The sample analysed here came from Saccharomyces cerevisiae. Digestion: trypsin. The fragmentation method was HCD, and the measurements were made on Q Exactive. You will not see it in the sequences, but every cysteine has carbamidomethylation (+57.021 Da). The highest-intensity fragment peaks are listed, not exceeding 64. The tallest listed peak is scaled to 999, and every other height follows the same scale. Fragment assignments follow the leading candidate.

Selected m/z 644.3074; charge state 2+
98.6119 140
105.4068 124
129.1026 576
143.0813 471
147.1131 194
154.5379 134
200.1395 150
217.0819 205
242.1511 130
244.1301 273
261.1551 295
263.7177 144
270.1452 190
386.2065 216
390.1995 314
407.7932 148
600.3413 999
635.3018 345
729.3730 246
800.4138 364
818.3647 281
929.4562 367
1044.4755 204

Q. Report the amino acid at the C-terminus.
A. Lysine, i.e. K.

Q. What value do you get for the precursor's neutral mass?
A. Multiplying (m/z − 1.00728) by 2 gives a neutral mass of 1286.600 Da.

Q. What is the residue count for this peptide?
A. The peptide has 12 residues.

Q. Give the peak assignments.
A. 147.1131 [y1 +K] | 261.1551 [y2 +N] | 390.1995 [y3 +E] | 600.3413 [y5 +PI] | 729.3730 [y6 +E] | 800.4138 [y7 +A] | 929.4562 [y8 +E] | 1044.4755 [y9 +D] | 143.0813 [b2 +AA] | 244.1301 [b3 +T] | 129.1026 [y1-H2O] | 635.3018 [precursor-H2O++] | 217.0819 [internal TD]

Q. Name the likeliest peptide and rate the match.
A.
1. AATDEAEPIENK 99%

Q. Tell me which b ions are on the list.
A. b2 and b3.

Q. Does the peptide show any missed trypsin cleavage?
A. No missed cleavages.

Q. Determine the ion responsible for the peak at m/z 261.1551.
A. Identity of m/z 261.1551: y2 - the last 2 residues (NK), charge 1+.